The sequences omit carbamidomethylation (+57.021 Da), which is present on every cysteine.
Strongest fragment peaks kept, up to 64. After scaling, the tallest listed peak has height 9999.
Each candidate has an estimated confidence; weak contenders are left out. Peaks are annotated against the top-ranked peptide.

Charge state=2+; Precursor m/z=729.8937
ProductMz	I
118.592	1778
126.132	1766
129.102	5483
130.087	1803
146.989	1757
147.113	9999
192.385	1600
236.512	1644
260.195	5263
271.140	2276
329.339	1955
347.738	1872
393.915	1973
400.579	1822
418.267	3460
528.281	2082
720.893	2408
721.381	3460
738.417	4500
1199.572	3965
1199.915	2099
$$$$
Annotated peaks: y1 = 147.11, y2 = 260.20, y4 = 418.27, y7 = 721.38, b4 = 528.28, b6 = 738.42, b11 = 1199.57, y1-18 = 129.10, y1-17 = 130.09, p-18(2+) = 720.89
Top hit: RLEEPISSEGTLK - highly likely, 90%
Calculated mass: 1457.7726 Da; Mass error: +0.2 ppm; Bonds covered: 5 of 12; From protein: Dihydroxy-acid dehydratase (ilvD, A0A060HN71); Neutral mass: 1457.773 Da; Order taken from the database: R1-E4, P5-I6, S7-E9, G10-T11

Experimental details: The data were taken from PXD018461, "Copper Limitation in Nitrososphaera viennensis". Organism of origin: Nitrososphaera viennensis EN76. The sample: strain: EN76; material: cells; treatment: copper limitation (TETA chelator); time: 13 days; extract: TRIzol protein extract. Protease: trypsin. MS instrument: Q Exactive Plus. Peaks come from MaxQuant's processed lists, in which most multiply charged fragments are given as 1+.